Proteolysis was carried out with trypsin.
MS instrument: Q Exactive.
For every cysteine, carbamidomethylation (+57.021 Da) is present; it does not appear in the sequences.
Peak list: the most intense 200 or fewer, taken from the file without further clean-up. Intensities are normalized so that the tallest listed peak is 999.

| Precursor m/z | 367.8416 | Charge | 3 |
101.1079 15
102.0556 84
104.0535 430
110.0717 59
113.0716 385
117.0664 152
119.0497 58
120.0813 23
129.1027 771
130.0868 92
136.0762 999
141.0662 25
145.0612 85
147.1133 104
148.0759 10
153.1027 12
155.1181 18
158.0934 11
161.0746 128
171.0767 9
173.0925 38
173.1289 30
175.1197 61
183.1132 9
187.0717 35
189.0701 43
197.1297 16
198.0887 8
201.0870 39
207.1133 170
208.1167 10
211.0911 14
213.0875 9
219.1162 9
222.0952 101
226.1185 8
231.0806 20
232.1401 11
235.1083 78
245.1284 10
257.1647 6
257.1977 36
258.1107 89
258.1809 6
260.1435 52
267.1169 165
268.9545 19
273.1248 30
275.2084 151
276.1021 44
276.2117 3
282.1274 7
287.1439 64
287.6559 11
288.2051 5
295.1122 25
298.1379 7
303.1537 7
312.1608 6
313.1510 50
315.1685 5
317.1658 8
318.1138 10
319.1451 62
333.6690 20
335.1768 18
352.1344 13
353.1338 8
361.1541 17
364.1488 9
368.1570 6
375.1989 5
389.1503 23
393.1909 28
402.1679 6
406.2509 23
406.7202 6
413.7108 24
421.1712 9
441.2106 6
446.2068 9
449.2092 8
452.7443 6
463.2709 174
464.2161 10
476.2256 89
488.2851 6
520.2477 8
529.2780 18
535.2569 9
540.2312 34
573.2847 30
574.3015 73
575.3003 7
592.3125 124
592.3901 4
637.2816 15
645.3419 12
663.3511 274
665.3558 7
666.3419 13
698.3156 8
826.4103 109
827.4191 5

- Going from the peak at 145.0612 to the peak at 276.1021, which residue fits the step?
  The spacing comes out at 131.0409. That corresponds to methionine (M), residue mass 131.0405.

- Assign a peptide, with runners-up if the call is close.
  SGMYAEGMKK
Certainty: 0.99
Competing matches: n/a

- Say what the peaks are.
  147.1133: y1+; 275.2084: y2+; 406.2509: y3+; 463.2709: y4+; 232.1401: y4++; 592.3125: y5+; 663.3511: y6+; 826.4103: y7+; 413.7108: y7++; 145.0612: b2+; 276.1021: b3+; 129.1027: y1-H2O+; 130.0868: y1-NH3+; 257.1977: y2-H2O+; 258.1809: y2-NH3+; 574.3015: y5-H2O+; 287.6559: y5-H2O++; 645.3419: y6-H2O+; 117.0664: a2+; 161.0746: internal-GM-CO; 173.0925: internal-AE-CO; 187.0717: internal-EG; 189.0701: internal-GM; 201.0870: internal-AE; 207.1133: internal-YA-CO; 235.1083: internal-YA; 258.1107: internal-AEG; 260.1435: internal-MK; 267.1169: internal-MY-CO; 295.1122: internal-MY; 317.1658: internal-GMK; 318.1138: internal-EGM; 352.1344: internal-GMY; 364.1488: internal-YAE; 389.1503: internal-AEGM; 421.1712: internal-YAEG; 446.2068: internal-EGMK; 101.1079: Imm-K; 102.0556: Imm-E; 104.0535: Imm-M; 136.0762: Imm-Y; 208.1167: internal-YA-CO isotope; 276.2117: y2+ isotope; 575.3003: y5-H2O+ isotope; 827.4191: y7+ isotope

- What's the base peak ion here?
  m/z 136.0762: Imm-Y, the immonium ion of tyrosine.

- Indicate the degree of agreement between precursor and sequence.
  The computed m/z is 367.8404; the error is therefore +3.2 ppm.

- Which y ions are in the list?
  y1, y2, y3, y4, y5, y6 and y7.

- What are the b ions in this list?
  b2 and b3.